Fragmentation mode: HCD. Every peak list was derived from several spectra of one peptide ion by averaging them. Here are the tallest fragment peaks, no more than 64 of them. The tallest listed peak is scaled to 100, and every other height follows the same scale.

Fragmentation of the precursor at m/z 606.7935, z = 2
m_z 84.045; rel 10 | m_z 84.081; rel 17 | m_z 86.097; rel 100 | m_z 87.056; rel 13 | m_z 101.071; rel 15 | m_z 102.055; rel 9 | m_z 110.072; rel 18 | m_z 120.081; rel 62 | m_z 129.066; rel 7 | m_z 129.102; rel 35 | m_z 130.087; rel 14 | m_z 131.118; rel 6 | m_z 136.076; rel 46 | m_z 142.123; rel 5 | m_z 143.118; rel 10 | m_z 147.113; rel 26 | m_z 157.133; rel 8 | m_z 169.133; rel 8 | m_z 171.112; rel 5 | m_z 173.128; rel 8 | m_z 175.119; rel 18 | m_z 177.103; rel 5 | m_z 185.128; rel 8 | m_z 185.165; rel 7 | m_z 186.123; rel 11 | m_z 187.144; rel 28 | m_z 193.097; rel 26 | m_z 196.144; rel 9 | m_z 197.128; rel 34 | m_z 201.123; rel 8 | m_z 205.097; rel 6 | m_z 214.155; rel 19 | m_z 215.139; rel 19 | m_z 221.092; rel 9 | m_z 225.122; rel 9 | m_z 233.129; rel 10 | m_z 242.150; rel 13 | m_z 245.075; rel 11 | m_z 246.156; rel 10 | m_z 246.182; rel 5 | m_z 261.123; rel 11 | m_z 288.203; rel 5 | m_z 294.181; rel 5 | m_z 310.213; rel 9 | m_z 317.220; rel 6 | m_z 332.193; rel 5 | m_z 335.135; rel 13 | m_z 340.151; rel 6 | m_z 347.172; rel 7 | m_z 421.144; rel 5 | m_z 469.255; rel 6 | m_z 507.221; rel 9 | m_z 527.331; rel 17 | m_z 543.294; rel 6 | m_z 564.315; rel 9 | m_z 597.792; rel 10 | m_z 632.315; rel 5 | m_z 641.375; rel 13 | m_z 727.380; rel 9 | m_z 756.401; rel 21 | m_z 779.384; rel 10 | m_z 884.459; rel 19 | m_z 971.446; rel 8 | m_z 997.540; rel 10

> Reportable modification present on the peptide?
None to report.

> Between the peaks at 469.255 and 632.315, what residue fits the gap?
Peak-to-peak difference 163.060; matches tyrosine (Y), residue mass 163.063.

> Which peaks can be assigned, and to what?
147.113,y1
332.193,y3
469.255,y4
632.315,y5
779.384,y6
221.092,b2
335.135,b3
129.102,y1-H2O
130.087,y1-NH3
193.097,a2
597.792,prec-H2O^2
84.045,immonium Q-NH3
84.081,immonium K-NH3
87.056,immonium N
101.071,immonium Q
110.072,immonium H
120.081,immonium F
136.076,immonium Y

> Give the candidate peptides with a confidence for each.
GYNVFYHGQK (high, 99%)

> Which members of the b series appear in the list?
b2 and b3.

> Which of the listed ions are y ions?
y1, y3, y4, y5 and y6.

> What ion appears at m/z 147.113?
m/z 147.113 is y1: the last residue (K), charge 1+.